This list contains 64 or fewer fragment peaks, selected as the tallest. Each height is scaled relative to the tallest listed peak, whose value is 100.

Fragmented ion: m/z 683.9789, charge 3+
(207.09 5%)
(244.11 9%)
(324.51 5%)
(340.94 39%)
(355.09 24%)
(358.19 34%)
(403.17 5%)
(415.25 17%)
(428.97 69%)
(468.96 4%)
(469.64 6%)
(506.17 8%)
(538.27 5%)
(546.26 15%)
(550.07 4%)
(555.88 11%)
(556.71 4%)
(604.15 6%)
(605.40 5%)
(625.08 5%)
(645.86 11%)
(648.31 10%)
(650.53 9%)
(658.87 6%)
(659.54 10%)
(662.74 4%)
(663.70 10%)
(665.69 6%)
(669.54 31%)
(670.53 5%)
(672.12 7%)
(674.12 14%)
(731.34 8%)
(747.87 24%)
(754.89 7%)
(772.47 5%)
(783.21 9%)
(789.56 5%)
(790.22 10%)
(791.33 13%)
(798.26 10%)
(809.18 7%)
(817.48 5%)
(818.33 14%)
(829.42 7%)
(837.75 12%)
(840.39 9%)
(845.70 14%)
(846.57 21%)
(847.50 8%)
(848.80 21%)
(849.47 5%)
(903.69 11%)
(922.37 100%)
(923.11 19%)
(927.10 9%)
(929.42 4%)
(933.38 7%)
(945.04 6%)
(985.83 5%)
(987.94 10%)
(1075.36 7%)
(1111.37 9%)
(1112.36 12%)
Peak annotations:
ion	m/z
y18^2+	922.37
y3	358.19
y15^2+	747.87
y17^2+	848.80
y4	415.25
y5	546.26
b15^2+	818.33
y16^2+	791.33
b16-H2O^2+	837.75
y13^2+	645.86
y2	244.11
b9	1075.36
b1	207.09
y8	817.48
Peptide candidates:
  (+43.01)-YFDSFGDLSSASAIMGNPK, 0.80
  something unlisted, 0.20
Precursor neutral mass: 2048.915 Da

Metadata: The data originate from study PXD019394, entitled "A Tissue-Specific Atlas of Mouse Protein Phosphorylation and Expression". In terms of species, the sample is from Mus musculus. Experimental condition: run type: fraction series; material: testis; extract: phosphopeptides, SCX-IMAC enrichment; fraction: 2. Proteolytic enzyme: trypsin. The measurements used LTQ Orbitrap as the mass spectrometer and CID for fragmentation. Fragment masses are of low resolution, good to about 0.5 m/z.